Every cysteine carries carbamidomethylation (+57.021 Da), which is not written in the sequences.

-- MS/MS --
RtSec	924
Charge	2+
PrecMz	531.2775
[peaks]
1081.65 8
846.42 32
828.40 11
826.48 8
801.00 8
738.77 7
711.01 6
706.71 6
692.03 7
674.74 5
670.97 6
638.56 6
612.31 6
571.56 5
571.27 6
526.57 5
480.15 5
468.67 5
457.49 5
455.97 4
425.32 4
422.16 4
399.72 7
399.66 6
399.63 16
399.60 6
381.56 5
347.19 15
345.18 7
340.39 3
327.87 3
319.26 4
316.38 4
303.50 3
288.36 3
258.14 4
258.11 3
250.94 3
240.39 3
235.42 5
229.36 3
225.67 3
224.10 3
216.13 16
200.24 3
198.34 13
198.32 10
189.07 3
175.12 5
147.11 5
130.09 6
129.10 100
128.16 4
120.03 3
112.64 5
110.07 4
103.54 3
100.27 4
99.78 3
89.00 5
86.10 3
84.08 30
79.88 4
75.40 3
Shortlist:
  SKEQLEAEK [strong, 90%]
Molecular formula: C44H76N12O18 | Monoisotopic mass: 1060.5401 Da | Error: +0.4 ppm | Explained intensity: 46% | Cleavages seen: 4 of 8 | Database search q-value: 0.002 | Order not fixed by the main ion series: S1-K2, Q4-E6, A7-E8
Ions assigned: {"84.08": "immonium K-NH3", "86.10": "immonium L/I", "129.10": "y_1-H2O", "130.09": "y_1-NH3", "147.11": "y_1", "216.13": "b_2", "258.14": "y_2-H2O", "345.18": "b_3", "347.19": "y_3", "828.40": "y_7-H2O", "846.42": "y_7"}

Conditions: The sample derives from Schistosoma mansoni. Conditions of this sample: material: esophageal fragment; time: adult, 45 days after mouse infection. Protease used: trypsin.